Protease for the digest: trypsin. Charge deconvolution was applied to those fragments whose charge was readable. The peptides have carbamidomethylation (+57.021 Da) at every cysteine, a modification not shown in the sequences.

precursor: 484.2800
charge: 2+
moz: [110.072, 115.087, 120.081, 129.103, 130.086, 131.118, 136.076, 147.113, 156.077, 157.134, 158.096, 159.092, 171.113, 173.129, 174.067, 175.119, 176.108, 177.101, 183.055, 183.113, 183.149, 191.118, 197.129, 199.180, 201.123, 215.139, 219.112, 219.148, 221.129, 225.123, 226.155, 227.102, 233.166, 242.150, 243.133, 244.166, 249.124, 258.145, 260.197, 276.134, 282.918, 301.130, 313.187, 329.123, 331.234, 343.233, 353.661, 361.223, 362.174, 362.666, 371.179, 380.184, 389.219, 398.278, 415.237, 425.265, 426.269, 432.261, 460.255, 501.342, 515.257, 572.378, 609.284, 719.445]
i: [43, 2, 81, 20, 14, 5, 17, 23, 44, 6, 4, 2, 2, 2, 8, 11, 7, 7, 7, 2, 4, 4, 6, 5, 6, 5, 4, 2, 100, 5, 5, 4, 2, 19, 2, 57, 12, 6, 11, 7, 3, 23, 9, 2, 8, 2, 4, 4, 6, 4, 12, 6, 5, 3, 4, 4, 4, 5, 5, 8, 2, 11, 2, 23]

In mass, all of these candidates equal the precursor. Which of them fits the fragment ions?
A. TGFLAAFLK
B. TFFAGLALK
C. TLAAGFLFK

Choose B, TFFAGLALK. Matches (b and y ions) = 2 for A, 7 for B and 2 for C.

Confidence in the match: fairly high
Peak annotations:
ion	m/z
a2	221.129
immonium F	120.081
y1	147.113
y7	719.445
y1-H2O	129.103
internal-AGL	242.150
y1-NH3	130.086
b2	249.124
y2	260.197
y6	572.378
internal-AGLA	313.187
y3	331.234
y5	501.342
internal-FAG	276.134
internal-FAGL	389.219